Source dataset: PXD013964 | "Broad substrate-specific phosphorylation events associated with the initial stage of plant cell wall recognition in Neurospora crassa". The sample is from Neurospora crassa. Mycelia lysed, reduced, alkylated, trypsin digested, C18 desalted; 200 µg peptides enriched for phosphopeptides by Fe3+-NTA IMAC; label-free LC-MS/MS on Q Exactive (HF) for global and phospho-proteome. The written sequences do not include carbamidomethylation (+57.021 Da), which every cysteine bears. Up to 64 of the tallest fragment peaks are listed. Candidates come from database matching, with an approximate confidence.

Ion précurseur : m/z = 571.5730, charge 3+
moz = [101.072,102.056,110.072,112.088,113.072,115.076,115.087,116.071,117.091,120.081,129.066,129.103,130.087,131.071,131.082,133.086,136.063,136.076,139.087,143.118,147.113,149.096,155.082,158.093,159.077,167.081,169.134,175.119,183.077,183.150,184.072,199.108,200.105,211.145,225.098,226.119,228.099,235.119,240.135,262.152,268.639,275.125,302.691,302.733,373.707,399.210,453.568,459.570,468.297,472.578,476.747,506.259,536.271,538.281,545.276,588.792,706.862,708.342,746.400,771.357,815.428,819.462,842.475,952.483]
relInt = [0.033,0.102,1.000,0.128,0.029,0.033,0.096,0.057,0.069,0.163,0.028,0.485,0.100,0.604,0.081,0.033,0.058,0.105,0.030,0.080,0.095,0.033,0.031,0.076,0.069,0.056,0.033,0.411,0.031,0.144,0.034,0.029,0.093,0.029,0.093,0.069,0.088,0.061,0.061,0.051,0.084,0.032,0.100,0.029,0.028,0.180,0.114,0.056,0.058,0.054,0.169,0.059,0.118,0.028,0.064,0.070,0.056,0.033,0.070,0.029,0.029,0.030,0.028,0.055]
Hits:
1. TGS[+79.9663]LSHHS[+79.9663]PLHHSR [90%]
Theoretical neutral mass: 1711.6981 Da | Precursor error: -0.6 ppm | Neutral mass: 1711.697 Da | Residues the ladder does not order: T1-G2, S3-S8, P9-L10
Explained peaks:
175.119  y1
262.152  y2
399.210  y3
536.271  y4
268.639  y4++
746.400  y6
373.707  y6++
159.077  b2
158.093  y1-NH3
815.428  y7-H3PO4
952.483  y8-H3PO4
476.747  y8-H3PO4++
545.276  y9-H3PO4++
588.792  y10-H3PO4++
228.099  b3-H3PO4
131.082  a2
183.150  PL-CO internal
211.145  PL internal
225.098  SH internal
275.125  HH internal
110.072  immonium H
112.088  immonium R-NH3